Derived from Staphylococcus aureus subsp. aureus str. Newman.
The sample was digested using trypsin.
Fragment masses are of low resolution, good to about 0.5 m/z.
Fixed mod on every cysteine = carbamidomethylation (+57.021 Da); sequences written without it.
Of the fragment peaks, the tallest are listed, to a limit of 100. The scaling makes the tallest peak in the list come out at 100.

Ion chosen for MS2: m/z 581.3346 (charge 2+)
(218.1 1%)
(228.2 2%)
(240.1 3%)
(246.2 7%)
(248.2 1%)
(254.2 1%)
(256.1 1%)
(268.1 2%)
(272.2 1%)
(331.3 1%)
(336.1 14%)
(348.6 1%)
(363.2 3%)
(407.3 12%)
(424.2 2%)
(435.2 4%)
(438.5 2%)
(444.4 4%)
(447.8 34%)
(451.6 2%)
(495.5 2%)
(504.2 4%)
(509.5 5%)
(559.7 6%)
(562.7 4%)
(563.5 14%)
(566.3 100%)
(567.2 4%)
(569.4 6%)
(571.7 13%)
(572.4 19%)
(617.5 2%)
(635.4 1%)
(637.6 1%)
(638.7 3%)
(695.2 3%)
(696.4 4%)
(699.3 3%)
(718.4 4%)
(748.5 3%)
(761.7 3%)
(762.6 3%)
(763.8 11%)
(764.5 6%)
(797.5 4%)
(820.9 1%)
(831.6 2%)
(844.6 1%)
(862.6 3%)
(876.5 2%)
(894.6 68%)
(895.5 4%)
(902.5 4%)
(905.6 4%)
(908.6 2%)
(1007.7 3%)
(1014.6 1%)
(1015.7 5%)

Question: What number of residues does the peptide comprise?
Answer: It has 11 residues.

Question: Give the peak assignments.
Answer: 268.1 b_3+, 331.3 y_3+, 407.3 b_8-H2O++, 444.4 y_4+, 447.8 y_8++, 572.4 precursor-H2O++, 696.4 y_6+, 718.4 b_7+, 797.5 y_7+, 876.5 y_8-H2O+, 894.6 y_8+, 895.5 y_8+ isotope, 902.5 b_9+, 1007.7 y_9+, 1015.7 b_10+

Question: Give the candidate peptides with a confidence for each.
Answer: GPIPTHDLALK, 99%

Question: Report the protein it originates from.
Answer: Phage cI-like repressor (NWMN_1921, A0A0H3KDZ7), residues 149 to 159.